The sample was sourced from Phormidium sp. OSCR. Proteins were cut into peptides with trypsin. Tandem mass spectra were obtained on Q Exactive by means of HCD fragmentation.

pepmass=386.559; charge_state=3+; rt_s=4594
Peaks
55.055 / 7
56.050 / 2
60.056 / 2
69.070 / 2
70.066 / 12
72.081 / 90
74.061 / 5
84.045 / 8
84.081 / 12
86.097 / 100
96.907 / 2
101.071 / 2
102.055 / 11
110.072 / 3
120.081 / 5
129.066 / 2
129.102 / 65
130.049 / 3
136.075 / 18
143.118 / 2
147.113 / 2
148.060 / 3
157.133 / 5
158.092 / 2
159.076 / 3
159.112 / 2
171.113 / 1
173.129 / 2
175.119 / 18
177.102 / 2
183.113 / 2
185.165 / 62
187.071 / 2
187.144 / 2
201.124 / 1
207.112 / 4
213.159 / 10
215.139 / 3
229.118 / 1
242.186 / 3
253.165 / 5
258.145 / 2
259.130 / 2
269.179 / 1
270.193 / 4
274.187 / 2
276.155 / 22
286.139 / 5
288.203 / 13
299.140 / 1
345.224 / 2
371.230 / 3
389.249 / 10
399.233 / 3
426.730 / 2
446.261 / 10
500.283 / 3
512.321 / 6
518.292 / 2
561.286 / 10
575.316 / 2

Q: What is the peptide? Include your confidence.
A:
- IRLEAGETLR (99%)

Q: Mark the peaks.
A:
86.097	L/I immonium
175.119	y1
288.203	y2
102.055	E immonium
389.249	y3
84.045	E-18 immonium
512.321	b4
253.165	b2-17
74.061	T immonium
270.193	b2
500.283	y4-18
399.233	int. RLE
158.092	y1-17
575.316	y5
426.730	b8-18^2
518.292	y4

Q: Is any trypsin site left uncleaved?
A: Yes, 1; the enzyme did not cut after R2.